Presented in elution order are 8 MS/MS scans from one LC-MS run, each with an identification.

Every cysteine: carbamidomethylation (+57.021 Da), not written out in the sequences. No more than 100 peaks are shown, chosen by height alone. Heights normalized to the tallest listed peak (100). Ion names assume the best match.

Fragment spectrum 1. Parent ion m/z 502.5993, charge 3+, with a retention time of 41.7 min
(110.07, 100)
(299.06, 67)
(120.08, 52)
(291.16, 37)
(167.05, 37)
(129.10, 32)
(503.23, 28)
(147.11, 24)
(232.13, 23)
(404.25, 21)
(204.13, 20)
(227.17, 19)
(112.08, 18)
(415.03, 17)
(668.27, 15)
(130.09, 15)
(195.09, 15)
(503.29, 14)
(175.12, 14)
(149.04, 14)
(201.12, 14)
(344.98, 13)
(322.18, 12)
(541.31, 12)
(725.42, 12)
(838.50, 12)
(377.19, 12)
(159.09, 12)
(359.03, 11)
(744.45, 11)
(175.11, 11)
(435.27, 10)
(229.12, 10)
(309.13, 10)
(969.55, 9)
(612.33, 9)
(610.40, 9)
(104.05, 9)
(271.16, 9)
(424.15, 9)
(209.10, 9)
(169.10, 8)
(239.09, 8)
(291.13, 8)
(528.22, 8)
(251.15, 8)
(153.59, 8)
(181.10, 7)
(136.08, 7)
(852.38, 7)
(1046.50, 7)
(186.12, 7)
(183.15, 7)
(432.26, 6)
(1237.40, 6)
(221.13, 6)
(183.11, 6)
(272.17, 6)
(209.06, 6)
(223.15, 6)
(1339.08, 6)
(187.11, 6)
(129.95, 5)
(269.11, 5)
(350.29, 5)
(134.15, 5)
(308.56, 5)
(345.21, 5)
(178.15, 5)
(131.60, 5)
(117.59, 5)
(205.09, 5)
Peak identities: [(147.11, "y1 +K"), (204.13, "y2 +G"), (291.16, "y3 +S"), (404.25, "y4 +I"), (541.31, "y5 +H"), (271.16, "y5²⁺"), (612.33, "y6 +A"), (725.42, "y7 +L"), (838.50, "y8 +I"), (969.55, "y9 +M"), (229.12, "b2 +LD"), (668.27, "b6"), (129.10, "y1-H2O"), (130.09, "y1-NH3"), (186.12, "y2-H2O"), (187.11, "y2-NH3"), (201.12, "a2"), (309.13, "internal NGH"), (322.18, "internal LAH"), (424.15, "internal DNGH"), (435.27, "internal ILAH"), (104.05, "immonium M"), (110.07, "immonium H")]
Candidate peptides:
1. LDNGHMILAHISGK (prob. 0.99)

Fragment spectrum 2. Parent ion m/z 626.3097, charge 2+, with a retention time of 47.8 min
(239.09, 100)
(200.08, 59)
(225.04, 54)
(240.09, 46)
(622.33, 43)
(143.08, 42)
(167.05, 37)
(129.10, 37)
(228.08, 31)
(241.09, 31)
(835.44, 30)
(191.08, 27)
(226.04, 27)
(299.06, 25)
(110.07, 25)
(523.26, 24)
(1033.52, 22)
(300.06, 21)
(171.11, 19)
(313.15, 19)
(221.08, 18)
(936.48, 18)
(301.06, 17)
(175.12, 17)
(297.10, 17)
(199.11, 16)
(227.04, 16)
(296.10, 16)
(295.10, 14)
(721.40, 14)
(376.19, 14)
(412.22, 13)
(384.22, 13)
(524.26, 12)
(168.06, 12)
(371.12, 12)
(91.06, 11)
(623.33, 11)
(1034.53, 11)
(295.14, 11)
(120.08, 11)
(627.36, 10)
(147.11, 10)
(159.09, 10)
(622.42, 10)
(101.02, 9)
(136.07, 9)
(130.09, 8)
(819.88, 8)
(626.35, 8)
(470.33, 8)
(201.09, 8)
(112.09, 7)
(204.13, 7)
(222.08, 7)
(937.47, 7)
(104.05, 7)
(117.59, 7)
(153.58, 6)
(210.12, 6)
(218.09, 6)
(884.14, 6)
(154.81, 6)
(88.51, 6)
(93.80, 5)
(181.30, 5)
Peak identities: [(175.12, "y1 +R"), (376.19, "y4 +GGS"), (523.26, "y5 +F"), (622.33, "y6 +V"), (721.40, "y7 +V"), (835.44, "y8 +N"), (936.48, "y9 +T"), (1033.52, "y10 +P"), (191.08, "a2"), (104.05, "immonium M"), (112.09, "immonium R-NH3"), (120.08, "immonium F"), (524.26, "y5 13C"), (623.33, "y6 13C"), (937.47, "y9 13C"), (1034.53, "y10 13C")]
Candidate peptides:
1. SMPTNVVFGGSR (prob. 0.99)

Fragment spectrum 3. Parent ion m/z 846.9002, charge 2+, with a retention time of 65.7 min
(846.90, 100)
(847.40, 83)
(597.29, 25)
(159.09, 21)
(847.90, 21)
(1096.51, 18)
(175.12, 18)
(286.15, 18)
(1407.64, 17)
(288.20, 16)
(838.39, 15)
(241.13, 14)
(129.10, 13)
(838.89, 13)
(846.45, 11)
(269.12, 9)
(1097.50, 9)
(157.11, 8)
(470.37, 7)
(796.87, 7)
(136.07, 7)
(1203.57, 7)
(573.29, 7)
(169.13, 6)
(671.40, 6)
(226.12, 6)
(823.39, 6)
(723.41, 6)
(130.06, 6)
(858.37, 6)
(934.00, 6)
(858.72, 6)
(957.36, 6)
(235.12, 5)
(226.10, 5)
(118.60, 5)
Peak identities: [(175.12, "y1 +R"), (1096.51, "y8"), (1407.64, "y11 +PVD"), (286.15, "b2 +RE"), (597.29, "b5 +PVD"), (858.37, "b7 +CT"), (157.11, "y1-H2O"), (269.12, "b2-NH3"), (838.39, "prec-NH3²⁺"), (846.90, "prec²⁺"), (159.09, "immonium W"), (838.89, "prec-NH3²⁺ 13C"), (847.40, "prec²⁺ 13C"), (847.90, "prec²⁺ 13C2")]
Candidate peptides:
1. REPVDCTPVWFMR (prob. 0.90)

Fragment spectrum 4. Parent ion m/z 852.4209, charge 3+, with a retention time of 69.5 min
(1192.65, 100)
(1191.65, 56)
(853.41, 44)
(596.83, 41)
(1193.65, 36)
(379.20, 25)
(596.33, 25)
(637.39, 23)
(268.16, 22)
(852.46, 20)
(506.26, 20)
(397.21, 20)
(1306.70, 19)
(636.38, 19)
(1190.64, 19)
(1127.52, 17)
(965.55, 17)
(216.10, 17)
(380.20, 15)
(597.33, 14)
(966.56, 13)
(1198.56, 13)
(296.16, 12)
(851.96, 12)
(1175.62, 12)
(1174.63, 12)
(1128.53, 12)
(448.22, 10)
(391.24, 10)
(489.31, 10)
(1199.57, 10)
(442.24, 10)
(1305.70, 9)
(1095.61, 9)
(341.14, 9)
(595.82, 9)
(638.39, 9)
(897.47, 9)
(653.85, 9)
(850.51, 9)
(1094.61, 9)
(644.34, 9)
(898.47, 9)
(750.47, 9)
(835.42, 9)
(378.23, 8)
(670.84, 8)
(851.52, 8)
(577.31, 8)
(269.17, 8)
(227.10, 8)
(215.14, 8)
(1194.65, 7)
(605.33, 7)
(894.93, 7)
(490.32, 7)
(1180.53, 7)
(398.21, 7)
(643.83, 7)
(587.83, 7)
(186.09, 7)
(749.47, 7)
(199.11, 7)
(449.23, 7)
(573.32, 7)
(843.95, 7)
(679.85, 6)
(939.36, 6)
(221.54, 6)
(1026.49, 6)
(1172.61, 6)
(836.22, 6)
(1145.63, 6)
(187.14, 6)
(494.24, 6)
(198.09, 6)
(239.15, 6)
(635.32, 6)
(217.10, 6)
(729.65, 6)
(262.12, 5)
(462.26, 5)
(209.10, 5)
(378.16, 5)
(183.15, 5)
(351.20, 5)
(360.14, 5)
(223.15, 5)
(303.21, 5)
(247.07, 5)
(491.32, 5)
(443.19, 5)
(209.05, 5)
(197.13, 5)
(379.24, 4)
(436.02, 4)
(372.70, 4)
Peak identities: [(391.24, "y3 +MIK"), (506.26, "y4 +D"), (605.33, "y5 +V"), (449.23, "y7²⁺ +EY"), (1026.49, "y8 +E"), (1127.52, "y9 +T"), (1198.56, "y10 +A"), (442.24, "b4"), (897.47, "b8"), (1172.61, "b11 +AGF"), (643.83, "b12²⁺ +N"), (1180.53, "y10-H2O"), (239.15, "b2-NH3"), (635.32, "b12-NH3²⁺"), (670.84, "b13-NH3²⁺"), (898.47, "b8 13C"), (1128.53, "y9 13C"), (1199.57, "y10 13C")]
Candidate peptides:
1. VRADKNVNAGFNAATEEYVDMIK (prob. 0.90)

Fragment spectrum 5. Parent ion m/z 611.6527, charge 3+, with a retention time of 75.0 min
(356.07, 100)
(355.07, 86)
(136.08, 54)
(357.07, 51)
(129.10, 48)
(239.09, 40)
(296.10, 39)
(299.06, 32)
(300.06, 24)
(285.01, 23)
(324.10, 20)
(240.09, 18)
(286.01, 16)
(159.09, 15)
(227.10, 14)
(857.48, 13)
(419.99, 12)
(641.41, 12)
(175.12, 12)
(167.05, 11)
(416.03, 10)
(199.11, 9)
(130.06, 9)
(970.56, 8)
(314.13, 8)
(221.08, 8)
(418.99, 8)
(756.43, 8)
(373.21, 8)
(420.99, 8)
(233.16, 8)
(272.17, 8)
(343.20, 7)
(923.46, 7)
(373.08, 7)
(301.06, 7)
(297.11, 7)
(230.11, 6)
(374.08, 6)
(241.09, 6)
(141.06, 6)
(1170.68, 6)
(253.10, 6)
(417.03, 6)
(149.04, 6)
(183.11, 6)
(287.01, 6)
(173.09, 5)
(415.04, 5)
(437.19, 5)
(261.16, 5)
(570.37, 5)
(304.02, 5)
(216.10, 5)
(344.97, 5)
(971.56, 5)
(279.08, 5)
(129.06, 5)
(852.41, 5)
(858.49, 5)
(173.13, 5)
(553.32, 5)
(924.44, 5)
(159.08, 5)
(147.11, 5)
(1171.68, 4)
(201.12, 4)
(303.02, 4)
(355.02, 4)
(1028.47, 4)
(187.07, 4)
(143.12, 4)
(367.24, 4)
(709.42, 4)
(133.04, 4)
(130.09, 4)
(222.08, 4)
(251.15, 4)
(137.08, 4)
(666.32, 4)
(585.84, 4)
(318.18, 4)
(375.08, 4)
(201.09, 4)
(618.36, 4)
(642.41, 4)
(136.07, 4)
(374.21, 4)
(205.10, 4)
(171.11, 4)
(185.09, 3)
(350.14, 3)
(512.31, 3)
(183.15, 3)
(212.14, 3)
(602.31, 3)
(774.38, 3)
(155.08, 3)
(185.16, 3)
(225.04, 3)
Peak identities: [(175.12, "y1 +R"), (272.17, "y2 +P"), (570.37, "y5 +GLK"), (641.41, "y6 +A"), (756.43, "y7 +D"), (857.48, "y8 +T"), (970.56, "y9 +L"), (1170.68, "y11 +SL"), (585.84, "y11²⁺"), (324.10, "b2 +CY"), (437.19, "b3 +I"), (133.04, "a1"), (296.10, "a2"), (314.13, "internal PES"), (374.21, "internal YIP"), (136.08, "immonium Y"), (137.08, "immonium Y 13C"), (297.11, "a2 13C"), (642.41, "y6 13C"), (858.49, "y8 13C"), (971.56, "y9 13C"), (1171.68, "y11 13C")]
Candidate peptides:
1. CYIPESLLTDAGLKPR (prob. 0.99)

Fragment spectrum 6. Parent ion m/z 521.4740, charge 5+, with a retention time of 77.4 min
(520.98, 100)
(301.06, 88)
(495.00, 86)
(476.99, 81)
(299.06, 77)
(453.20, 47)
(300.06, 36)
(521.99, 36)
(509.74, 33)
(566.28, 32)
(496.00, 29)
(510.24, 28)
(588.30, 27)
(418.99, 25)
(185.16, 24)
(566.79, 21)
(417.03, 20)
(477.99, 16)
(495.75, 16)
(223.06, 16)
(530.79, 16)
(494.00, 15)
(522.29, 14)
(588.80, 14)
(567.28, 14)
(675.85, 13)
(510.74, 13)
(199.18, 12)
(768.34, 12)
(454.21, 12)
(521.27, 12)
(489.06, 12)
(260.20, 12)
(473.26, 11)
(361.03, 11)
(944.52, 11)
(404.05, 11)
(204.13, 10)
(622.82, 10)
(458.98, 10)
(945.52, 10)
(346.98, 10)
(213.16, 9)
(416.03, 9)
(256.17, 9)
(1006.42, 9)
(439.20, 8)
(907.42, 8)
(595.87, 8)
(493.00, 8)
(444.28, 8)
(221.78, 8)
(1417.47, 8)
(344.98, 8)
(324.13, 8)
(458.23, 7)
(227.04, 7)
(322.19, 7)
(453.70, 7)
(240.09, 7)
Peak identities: [(260.20, "y2 +LK"), (473.26, "y8²⁺"), (530.79, "y9²⁺ +D"), (588.30, "y10²⁺ +D"), (768.34, "b7"), (453.20, "b8²⁺ +H"), (509.74, "b9²⁺ +L"), (566.28, "b10²⁺ +L"), (622.82, "b11²⁺ +L"), (322.19, "internal AHL"), (453.70, "b8²⁺ 13C"), (510.24, "b9²⁺ 13C"), (566.79, "b10²⁺ 13C"), (588.80, "y10²⁺ 13C")]
Candidate peptides:
1. LMHGEEAHLLLALDDEERASLLK (prob. 0.90)

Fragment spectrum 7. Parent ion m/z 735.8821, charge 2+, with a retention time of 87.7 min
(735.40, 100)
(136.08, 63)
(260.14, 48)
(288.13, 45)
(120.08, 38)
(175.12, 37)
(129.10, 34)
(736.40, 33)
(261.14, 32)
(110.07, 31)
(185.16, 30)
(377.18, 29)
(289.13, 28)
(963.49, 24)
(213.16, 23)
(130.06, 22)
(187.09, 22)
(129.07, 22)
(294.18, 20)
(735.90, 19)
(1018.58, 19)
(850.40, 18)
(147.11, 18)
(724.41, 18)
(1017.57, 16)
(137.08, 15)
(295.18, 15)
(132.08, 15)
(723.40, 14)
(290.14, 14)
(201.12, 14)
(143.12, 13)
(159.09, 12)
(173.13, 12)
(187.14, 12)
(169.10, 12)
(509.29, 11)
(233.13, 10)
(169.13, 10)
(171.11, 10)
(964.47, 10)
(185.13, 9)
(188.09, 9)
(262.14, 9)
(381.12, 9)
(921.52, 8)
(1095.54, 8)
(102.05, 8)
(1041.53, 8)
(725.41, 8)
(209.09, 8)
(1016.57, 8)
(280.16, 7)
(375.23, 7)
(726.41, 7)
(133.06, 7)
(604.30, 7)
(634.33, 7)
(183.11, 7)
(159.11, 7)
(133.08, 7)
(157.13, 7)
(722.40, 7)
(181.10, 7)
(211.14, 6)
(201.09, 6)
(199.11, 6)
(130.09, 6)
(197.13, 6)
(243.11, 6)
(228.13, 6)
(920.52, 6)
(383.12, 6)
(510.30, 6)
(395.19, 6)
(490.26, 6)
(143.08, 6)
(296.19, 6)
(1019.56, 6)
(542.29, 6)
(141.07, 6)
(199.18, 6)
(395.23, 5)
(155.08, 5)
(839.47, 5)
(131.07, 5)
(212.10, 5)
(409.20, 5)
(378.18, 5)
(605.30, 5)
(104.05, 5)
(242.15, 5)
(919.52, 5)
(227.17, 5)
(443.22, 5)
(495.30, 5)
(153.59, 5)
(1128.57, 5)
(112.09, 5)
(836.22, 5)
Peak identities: [(175.12, "y1 +R"), (634.33, "y6"), (850.40, "y8 +DT"), (963.49, "y9 +L"), (209.09, "b2 +(pyro)-QP"), (395.19, "b4 +VS"), (377.18, "b4-H2O"), (490.26, "b5-H2O"), (181.10, "a2"), (280.16, "a3"), (104.05, "immonium M"), (112.09, "immonium R-NH3"), (378.18, "b4-H2O 13C")]
Candidate peptides:
1. (pyro)-QPVSILDTGATVMR (prob. 0.90)

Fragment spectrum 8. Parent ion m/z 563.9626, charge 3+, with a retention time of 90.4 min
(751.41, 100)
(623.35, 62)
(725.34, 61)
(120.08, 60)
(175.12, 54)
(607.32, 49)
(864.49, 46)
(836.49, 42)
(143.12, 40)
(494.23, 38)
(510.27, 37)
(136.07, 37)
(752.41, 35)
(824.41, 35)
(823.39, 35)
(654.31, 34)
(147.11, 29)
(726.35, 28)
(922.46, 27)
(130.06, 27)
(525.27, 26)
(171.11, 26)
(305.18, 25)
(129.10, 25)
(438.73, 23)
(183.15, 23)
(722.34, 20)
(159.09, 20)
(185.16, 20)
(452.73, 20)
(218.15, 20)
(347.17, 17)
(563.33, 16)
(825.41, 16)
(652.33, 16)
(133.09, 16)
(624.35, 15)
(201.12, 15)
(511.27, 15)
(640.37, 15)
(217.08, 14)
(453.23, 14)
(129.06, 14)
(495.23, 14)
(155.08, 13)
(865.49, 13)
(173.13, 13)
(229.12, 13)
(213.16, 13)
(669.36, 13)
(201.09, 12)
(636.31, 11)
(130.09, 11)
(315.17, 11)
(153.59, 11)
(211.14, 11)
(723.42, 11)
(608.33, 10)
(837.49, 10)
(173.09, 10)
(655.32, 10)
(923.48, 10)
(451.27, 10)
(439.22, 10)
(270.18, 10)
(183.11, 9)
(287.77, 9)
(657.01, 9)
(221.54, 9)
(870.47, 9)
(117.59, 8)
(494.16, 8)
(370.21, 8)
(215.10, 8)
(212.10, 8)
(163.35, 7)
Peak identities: [(175.12, "y1 +R"), (347.17, "y3 +GD"), (494.23, "y4 +F"), (607.32, "y5 +L"), (722.34, "y6 +D"), (823.39, "y7 +T"), (922.46, "y8 +V"), (654.31, "y12²⁺"), (171.11, "b2 +VA"), (270.18, "b3 +V"), (669.36, "b7"), (452.73, "y8-H2O²⁺"), (652.33, "b7-NH3"), (751.41, "b8-NH3"), (143.12, "a2"), (370.21, "internal NGVV"), (120.08, "immonium F"), (453.23, "y8-H2O²⁺ 13C"), (495.23, "y4 13C"), (752.41, "b8-NH3 13C")]
Candidate peptides:
1. VAVLDNGVVTDLFGDR (prob. 0.99)

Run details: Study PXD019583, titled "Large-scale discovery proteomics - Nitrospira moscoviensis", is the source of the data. Biological source: Nitrospira moscoviensis. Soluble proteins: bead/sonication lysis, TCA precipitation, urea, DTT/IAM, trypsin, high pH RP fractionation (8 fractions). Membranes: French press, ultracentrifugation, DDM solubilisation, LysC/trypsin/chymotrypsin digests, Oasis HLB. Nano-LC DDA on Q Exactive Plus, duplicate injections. Protease used: trypsin.